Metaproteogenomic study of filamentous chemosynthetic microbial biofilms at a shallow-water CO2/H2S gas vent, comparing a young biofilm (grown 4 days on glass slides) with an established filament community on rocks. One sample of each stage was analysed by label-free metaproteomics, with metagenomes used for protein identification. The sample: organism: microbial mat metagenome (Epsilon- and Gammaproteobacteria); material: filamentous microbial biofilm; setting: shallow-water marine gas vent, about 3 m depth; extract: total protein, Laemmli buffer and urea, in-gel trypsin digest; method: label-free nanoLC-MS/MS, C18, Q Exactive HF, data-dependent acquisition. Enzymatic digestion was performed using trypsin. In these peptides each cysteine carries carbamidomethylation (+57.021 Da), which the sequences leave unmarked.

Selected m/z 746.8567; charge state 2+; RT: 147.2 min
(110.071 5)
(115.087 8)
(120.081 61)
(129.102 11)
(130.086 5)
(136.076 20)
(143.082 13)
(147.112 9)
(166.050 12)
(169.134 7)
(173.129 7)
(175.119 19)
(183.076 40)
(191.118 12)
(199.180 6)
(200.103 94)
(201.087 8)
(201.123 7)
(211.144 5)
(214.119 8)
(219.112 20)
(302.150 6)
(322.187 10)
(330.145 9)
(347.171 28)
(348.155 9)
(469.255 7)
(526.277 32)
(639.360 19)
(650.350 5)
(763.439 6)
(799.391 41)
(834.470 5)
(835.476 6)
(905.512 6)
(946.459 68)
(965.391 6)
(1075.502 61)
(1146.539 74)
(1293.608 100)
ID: AQFAEFCIGFFR (99%)
Molecular formula: C71H97N17O17S
Error: +1.3 ppm
Bond coverage: 10 of 11
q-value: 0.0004
Measured neutral mass: 1491.699 Da
Annotation:
| m/z | ion |
|---|---|
| 120.08 | immonium F |
| 175.12 | y1 |
| 183.08 | b2-NH3 |
| 191.12 | int. FA-CO |
| 200.10 | b2 |
| 201.09 | int. AE |
| 219.11 | int. FA |
| 322.19 | y2 |
| 330.15 | b3-NH3 |
| 347.17 | b3 |
| 348.16 | int. FAE |
| 469.26 | y3 |
| 526.28 | y4 |
| 639.36 | y5 |
| 799.39 | y6 |
| 946.46 | y7 |
| 1075.50 | y8 |
| 1146.54 | y9 |
| 1293.61 | y10 |